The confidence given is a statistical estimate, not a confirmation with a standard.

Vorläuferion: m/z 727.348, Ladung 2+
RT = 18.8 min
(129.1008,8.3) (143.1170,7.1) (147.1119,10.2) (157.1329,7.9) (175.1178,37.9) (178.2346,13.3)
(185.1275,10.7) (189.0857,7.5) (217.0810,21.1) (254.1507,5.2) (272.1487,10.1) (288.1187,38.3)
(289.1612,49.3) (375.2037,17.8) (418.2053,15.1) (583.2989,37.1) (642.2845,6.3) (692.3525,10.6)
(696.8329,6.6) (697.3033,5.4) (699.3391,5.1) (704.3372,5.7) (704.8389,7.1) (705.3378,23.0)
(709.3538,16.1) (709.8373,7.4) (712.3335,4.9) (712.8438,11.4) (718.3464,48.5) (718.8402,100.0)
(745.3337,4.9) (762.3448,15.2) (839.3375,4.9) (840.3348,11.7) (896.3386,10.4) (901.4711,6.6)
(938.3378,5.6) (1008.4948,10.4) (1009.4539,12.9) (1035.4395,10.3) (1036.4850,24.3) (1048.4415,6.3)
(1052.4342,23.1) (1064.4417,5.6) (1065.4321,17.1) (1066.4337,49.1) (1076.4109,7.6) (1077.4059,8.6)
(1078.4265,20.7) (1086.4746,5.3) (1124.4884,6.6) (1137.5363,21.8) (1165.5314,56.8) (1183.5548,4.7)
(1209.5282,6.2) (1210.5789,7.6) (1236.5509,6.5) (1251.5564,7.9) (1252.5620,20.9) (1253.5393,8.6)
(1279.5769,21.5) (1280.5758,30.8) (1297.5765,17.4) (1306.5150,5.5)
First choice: unidentified
Precursor neutral mass: 1452.681 Da

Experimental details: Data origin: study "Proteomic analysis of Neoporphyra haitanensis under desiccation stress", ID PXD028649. The sample was taken from Pyropia haitanensis. Conditions of this sample: material: thalli; treatment: desiccation to 5% relative water content. The enzyme used for digestion was trypsin. Precursors were fragmented using HCD; instrument: Orbitrap Fusion Lumos.